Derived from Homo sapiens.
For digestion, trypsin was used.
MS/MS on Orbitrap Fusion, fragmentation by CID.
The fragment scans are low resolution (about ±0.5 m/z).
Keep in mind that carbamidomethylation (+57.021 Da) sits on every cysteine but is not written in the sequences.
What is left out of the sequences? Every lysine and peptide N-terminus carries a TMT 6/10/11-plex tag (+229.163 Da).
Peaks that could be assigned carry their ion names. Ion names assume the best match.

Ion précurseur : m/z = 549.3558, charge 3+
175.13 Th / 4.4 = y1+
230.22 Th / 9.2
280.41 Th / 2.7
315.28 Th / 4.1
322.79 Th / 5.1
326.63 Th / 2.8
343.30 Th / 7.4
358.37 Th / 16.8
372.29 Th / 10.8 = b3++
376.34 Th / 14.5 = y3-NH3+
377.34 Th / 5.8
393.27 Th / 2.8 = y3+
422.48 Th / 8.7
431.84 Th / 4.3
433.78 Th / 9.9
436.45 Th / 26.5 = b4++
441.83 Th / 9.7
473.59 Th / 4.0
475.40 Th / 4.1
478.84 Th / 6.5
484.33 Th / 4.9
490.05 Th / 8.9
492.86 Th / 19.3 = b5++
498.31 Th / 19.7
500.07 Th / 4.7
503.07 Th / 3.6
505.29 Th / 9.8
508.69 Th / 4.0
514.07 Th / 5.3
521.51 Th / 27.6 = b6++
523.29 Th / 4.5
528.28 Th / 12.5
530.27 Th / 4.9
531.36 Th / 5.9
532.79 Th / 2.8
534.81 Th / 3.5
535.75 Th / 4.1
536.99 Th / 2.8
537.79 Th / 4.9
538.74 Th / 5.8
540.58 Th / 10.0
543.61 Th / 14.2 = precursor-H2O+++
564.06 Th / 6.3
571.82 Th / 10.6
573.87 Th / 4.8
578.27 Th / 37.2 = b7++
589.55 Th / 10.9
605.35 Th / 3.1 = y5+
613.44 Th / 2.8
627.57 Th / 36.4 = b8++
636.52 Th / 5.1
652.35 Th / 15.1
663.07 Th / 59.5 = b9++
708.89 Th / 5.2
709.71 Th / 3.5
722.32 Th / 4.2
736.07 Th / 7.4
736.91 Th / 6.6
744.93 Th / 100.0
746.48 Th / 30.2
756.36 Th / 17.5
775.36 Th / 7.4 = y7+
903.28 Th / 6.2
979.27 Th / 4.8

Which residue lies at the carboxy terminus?
Arginine (R).

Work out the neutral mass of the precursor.
1645.046 Da; that is (m/z − 1.00728) times 3.

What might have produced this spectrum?
KGVQLGLVAFR (high)

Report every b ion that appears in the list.
b3, b4, b5, b6, b7, b8 and b9.